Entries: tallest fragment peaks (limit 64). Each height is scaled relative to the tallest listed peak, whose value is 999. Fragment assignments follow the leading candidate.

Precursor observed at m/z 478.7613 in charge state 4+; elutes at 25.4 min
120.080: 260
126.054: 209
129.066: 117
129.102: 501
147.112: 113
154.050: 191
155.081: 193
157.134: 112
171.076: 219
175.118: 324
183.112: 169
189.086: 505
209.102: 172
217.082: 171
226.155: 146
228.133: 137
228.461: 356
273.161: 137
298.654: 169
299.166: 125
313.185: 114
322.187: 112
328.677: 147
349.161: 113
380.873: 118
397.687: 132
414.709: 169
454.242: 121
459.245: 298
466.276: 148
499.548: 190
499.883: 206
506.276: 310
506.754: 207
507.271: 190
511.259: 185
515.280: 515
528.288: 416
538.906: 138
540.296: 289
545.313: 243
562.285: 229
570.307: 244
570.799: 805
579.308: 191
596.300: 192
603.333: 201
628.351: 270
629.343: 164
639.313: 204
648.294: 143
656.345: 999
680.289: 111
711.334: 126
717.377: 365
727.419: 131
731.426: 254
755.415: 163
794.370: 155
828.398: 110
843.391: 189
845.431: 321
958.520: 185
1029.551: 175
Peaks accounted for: y(1) (147.112), y(3) (466.276), y(4) (603.333), y(5) (717.377), y(6) (845.431), y(7) (958.520), y(8) (1029.551), y(8)++ (515.280), y(9)++ (579.308), b(5) (528.288), b(6) (656.345), b(6)++ (328.677), b(7) (755.415), y(1)-H2O (129.102), y(6)-NH3 (828.398), y(6)-NH3++ (414.709), y(9)-NH3++ (570.799), b(4)-NH3 (454.242), b(5)-NH3 (511.259), b(6)-NH3 (639.313), a(6) (628.351), a(7) (727.419), int. QAL (313.185)
Proposed peptides:
* QRVSGQVQALQNHYRK - 99%
PTMs: none; Molecular formula: C81H134N30O24; Calculated mass: 1911.0187 Da; Mass error: -1.4 ppm; Intensity explained: 45%; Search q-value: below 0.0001; Organism: Homo sapiens; Measured neutral mass: 1911.016 Da; Residues whose order the peaks leave open: Q1-G5, Y14-R15

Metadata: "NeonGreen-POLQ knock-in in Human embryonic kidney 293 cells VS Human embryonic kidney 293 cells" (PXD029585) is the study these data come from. The sample comes from Homo sapiens. Experimental condition: strain: HEK-293T; material: nuclear extract; extract: mNeonGreen-Trap immunoprecipitation. The proteins had been digested by trypsin. Fragmentation was carried out by HCD, with Orbitrap Exploris 480 as the instrument.